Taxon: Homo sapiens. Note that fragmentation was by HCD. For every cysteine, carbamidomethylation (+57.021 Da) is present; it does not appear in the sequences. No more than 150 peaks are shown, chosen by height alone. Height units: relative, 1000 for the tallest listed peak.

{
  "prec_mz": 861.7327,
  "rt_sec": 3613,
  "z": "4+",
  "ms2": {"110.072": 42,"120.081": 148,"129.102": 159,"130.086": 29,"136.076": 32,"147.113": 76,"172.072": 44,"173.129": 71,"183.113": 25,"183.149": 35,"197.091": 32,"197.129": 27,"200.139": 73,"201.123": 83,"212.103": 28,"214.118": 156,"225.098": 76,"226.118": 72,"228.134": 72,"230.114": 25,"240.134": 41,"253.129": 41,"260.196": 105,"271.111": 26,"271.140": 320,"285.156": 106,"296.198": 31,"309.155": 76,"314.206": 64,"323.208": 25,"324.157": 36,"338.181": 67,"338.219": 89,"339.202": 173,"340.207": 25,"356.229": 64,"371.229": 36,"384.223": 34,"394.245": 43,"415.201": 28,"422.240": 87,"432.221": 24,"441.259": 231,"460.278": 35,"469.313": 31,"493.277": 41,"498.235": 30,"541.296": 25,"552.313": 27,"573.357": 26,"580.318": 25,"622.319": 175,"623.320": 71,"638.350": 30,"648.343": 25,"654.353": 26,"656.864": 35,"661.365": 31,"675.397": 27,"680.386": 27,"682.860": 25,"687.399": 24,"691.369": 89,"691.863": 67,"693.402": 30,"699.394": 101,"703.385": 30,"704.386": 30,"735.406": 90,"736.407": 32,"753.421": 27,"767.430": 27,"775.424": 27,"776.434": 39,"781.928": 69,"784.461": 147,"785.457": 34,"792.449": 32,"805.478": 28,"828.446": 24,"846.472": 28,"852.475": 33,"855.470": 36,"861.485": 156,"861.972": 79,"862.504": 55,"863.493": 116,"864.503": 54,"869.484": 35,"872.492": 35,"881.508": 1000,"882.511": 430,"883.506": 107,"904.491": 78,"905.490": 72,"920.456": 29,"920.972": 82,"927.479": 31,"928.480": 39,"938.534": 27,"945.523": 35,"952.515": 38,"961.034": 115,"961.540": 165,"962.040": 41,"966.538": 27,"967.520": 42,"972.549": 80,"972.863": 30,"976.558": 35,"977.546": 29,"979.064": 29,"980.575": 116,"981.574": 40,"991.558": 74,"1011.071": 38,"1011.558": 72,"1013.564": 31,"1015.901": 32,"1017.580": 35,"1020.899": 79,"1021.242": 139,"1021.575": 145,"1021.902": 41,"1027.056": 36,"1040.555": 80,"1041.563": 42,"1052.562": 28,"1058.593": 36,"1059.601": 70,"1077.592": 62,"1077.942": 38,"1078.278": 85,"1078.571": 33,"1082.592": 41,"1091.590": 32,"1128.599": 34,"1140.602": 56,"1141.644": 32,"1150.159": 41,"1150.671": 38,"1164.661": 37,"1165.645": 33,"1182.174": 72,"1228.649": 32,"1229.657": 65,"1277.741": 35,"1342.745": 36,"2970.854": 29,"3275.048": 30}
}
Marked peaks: y1 +K = 147.113 | y2 +L = 260.196 | y4 +AE = 460.278 | y5 +I = 573.357 | y6 +N = 687.399 | y7 +P = 784.461 | y8 +P = 881.508 | y8(2+) = 441.259 | y9 +V = 980.575 | y11 +TM[Oxidation] = 1228.649 | y14(2+) +NKL = 792.449 | y16(2+) +SH = 904.491 | y17(2+) +L = 961.034 | y27(3+) = 1020.899 | y28(3+) +L = 1058.593 | y29(3+) +G = 1077.592 | b2 +VN = 214.118 | b3 +G = 271.140 | b4 +L = 384.223 | b10 = 1082.592 | y1-18 = 129.102 | y1-17 = 130.086 | y3-18 = 371.229 | y7-17 = 767.430 | y8-18 = 863.493 | y11-64 = 1164.661 | y12-64 = 1277.741 | y16-64(2+) = 872.492 | y17-17(2+) = 952.515 | b2-17 = 197.091 | b3-18 = 253.129 | b11-18 = 1165.645 | b14-18(2+) = 753.421 | b21-18(2+) = 1150.159 | a4 = 356.229 | internal NG = 172.072 | internal LS-28 = 173.129 | internal LS-18 = 183.113 | internal VP = 197.129 | internal NI-28 = 200.139 | internal LS = 201.123 | internal PN = 212.103 | internal SH = 225.098 | internal NI = 228.134 | internal TQ = 230.114 | internal NGL = 285.156 | internal PPN = 309.155 | internal LSH = 338.181 | internal PPNI = 422.240 | internal NGLF = 432.221 | internal PPNIA = 493.277 | internal PPNIAE = 622.319 | internal PNIAEL = 638.350 | H immonium = 110.072 | F immonium = 120.081 | internal PPNIAE iso1 = 623.320 | y7 iso1 = 785.457 | y8-18 iso1 = 864.503 | y8 iso1 = 882.511 | y8 iso2 = 883.506 | y17(2+) iso1 = 961.540 | y17(2+) iso2 = 962.040 | y9 iso1 = 981.574 | y27(3+) iso1 = 1021.242 | y27(3+) iso2 = 1021.575 | y27(3+) iso3 = 1021.902
First choice: VNGLFTLSHITQLVLSHNKLTM[Oxidation]VPPNIAELK
Probability: 0.90
Modifications: oxidation on M22
Elemental formula: C156H259N41O44S
Calculated mass: 3442.9010 Da
Mass error: +0.2 ppm
Cleavages seen: 16 of 30
Organism: Homo sapiens
Precursor neutral mass: 3442.902 Da
Order not shown by the fragments: V1-N2, F5-I10, T11-V14, S16-H17, N18-L20, T21-M22, A28-E29